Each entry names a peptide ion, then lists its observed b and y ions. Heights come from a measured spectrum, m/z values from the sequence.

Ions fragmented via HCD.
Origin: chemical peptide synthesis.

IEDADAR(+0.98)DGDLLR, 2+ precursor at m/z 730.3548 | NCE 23
175.119	250	y1
243.134	949	b2
288.203	150	y2
358.161	529	b3
401.287	190	y3
429.198	320	b4
458.746	10	y8²⁺
530.215	20	b10²⁺
544.225	410	b5
551.778	40	y10²⁺
573.336	390	y5
609.292	260	y11²⁺
615.262	310	b6
643.299	30	b12²⁺
673.813	180	y12²⁺
688.362	999	y6
772.347	140	b7
845.448	549	y7
887.374	100	b8
916.485	490	y8
1031.512	549	y9
1102.549	240	y10
1172.507	30	b11
1217.576	699	y11
1285.591	50	b12
1346.618	70	y12

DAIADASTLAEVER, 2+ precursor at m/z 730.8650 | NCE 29
175.119	60	y1
187.071	200	b2
300.155	490	b3
304.162	30	y2
371.193	70	b4
403.230	120	y3
532.273	40	y4
557.257	40	b6
603.310	320	y5
716.394	210	y6
817.441	260	y7
904.473	579	y8
975.511	370	y9
1090.537	719	y10
1161.575	999	y11

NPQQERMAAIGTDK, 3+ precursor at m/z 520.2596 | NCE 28
147.113	191	y1
212.103	43	b2
262.140	43	y2
267.150	21	y5²⁺
340.162	64	b3
377.186	43	b6²⁺
420.209	383	y4
481.758	234	y9²⁺
533.293	255	y5
546.279	340	y10²⁺
604.330	276	y6
610.309	999	y11²⁺
674.338	638	y12²⁺
675.367	149	y7
722.864	404	y13²⁺
806.408	43	y8

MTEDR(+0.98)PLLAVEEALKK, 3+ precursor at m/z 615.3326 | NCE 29
147.113	80	y1
233.095	440	b2
275.208	90	y2
317.629	30	b5²⁺
359.211	30	y6²⁺
362.138	30	b3
366.155	60	b6²⁺
388.292	50	y3
408.745	130	y7²⁺
422.697	100	b7²⁺
444.263	160	y8²⁺
459.329	90	y4
477.165	90	b4
479.239	70	b8²⁺
500.806	140	y9²⁺
514.758	30	b9²⁺
588.372	170	y5
605.874	999	y11²⁺
634.250	130	b5
684.417	280	y12²⁺
717.414	480	y6
731.303	70	b6
741.930	360	y13²⁺
806.451	529	y14²⁺
816.483	480	y7
844.387	140	b7
856.975	619	y15²⁺
887.520	849	y8
957.471	10	b8
1000.604	400	y9
1028.508	40	b9
1113.688	60	y10
1210.741	659	y11

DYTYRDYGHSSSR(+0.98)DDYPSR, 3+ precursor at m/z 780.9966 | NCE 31
175.119	190	y1
279.098	180	b2
359.204	280	y3
380.145	60	b3
522.267	999	y4
586.244	490	b9²⁺
629.760	490	b10²⁺
637.294	300	y5
673.276	70	b11²⁺
699.310	90	b5
716.792	50	b12²⁺
752.321	999	y6
764.327	80	y13²⁺
814.337	440	b6
852.848	70	b14²⁺
910.361	190	b15²⁺
977.400	70	b7
981.422	70	y16²⁺
996.438	70	y8
1034.421	609	b8
1083.470	180	y9
1170.502	180	y10
1171.480	250	b9
1258.512	50	b10

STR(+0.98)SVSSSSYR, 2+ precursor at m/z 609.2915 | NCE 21
175.119	50	y1
189.087	90	b2
346.172	100	b3
425.214	60	y3
433.204	90	b4
515.252	609	y9²⁺
532.273	80	b5
565.775	60	y10²⁺
599.278	320	y5
686.310	999	y6
785.379	270	y7
872.411	789	y8
1029.496	70	y9

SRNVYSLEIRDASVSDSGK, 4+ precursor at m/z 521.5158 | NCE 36
147.113	200	y1
204.134	300	y2
244.140	80	b2
247.116	10	y5²⁺
291.166	649	y3
354.177	30	b6²⁺
358.183	420	b3
406.193	170	y4
457.252	999	b4
493.225	519	y5
511.249	50	y10²⁺
567.791	420	y11²⁺
609.833	20	b10²⁺
620.315	220	b5
632.312	539	y12²⁺
667.347	110	b11²⁺
688.854	320	y13²⁺
702.865	60	b12²⁺
707.347	240	b6
732.370	809	y14²⁺
746.381	220	b13²⁺
750.363	40	y8
813.902	70	y15²⁺
820.431	50	b7
865.390	30	y9
949.474	50	b8

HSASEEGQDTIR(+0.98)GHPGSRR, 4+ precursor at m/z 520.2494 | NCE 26
175.119	10	y1
225.098	60	b2
286.667	50	y5²⁺
296.135	50	b3
321.130	120	b6²⁺
346.197	30	y9³⁺
349.641	130	b7²⁺
355.196	10	y6²⁺
379.879	60	y10³⁺
383.167	110	b4
383.707	210	y7²⁺
413.670	30	b8²⁺
418.222	50	y11³⁺
460.908	30	y12³⁺
462.250	340	y8²⁺
471.183	30	b9²⁺
479.915	60	y13³⁺
512.210	450	b5
518.792	330	y9²⁺
521.707	60	b10²⁺
569.315	490	y10²⁺
572.326	20	y5
626.829	999	y11²⁺
641.253	430	b6
690.858	150	y12²⁺
698.274	160	b7
719.369	230	y13²⁺
783.890	20	y14²⁺
826.333	60	b8
941.360	50	b9
1042.407	20	b10

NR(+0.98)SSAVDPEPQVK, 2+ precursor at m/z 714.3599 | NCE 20
147.113	150	y1
246.181	40	y2
272.135	969	b2
359.167	260	b3
446.199	90	b4
471.293	400	y4
517.237	160	b5
578.796	40	y11²⁺
616.305	320	b6
657.338	90	y12²⁺
697.388	899	y6
731.332	440	b7
812.415	909	y7
911.483	420	y8
957.427	160	b9
982.520	230	y9
1069.552	350	y10
1156.584	999	y11
1182.539	20	b11
1281.607	80	b12